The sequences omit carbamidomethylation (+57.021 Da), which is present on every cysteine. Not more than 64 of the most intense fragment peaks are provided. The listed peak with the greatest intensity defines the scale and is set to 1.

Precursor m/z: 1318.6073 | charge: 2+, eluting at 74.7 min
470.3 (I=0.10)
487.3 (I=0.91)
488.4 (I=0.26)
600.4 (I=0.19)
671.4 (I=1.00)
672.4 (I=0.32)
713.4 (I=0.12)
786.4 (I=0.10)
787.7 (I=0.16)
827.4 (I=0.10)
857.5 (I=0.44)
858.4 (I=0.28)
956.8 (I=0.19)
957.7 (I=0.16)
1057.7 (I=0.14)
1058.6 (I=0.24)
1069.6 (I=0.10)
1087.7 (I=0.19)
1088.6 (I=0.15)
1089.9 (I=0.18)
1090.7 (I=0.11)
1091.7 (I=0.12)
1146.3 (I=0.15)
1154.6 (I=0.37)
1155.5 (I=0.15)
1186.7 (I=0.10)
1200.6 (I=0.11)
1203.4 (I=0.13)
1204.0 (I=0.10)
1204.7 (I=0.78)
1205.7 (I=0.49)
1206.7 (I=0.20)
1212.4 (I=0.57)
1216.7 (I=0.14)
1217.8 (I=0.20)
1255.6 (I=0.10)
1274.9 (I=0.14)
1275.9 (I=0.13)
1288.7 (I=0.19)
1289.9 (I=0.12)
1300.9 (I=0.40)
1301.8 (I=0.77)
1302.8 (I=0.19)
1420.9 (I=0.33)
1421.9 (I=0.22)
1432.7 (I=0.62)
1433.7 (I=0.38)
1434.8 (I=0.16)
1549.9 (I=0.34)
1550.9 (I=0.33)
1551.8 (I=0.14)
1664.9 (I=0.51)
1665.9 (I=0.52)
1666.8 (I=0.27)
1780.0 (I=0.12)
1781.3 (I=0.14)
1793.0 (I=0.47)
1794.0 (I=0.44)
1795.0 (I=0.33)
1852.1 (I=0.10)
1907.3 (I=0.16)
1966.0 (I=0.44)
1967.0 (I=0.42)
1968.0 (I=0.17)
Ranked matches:
#1 VDDEGNTIKDETDFTVADAIPGSAR, 90%
PTMs: none | Elemental formula: C110H174N30O45 | Calculated mass: 2635.2249 Da | Mass error: -9.4 ppm | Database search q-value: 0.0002 | Measured neutral mass: 2635.200 Da | Residues the ladder does not order: V1-E4, G5-I8, T12-D13, P21-R25
Labelled peaks:
y5-17	470.3
y5	487.3
y5+i	488.4
y6	600.4
y7	671.4
y7+i	672.4
b7-18	713.4
y8	786.4
b8-17	827.4
y9	857.5
y9+i	858.4
y10	956.8
y11	1057.7
b10-18	1069.6
b10	1087.7
b10+i	1088.6
y21^2	1089.9
y12-18	1186.7
y12	1204.7
y12+i	1205.7
b11	1216.7
y14	1420.9
y14+i	1421.9
b13	1432.7
b13+i	1433.7
y15	1549.9
y15+i	1550.9
y16	1664.9
y16+i	1665.9
b16	1780.0
y17	1793.0
y17+i	1794.0
b18	1966.0
b18+i	1967.0

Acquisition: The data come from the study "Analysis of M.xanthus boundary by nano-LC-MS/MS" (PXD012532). In terms of species, the sample is from Myxococcus xanthus DK 1622. Sample conditions: strain: DK1622; material: colony cells from interaction zone; medium: CTT agar (1.5%); pairing: wild type with wild type (non-boundary); genotype: wild type. The digesting enzyme was trypsin. Instrument and fragmentation method: LTQ Orbitrap Velos, CID. Fragment tolerance: 0.5 m/z.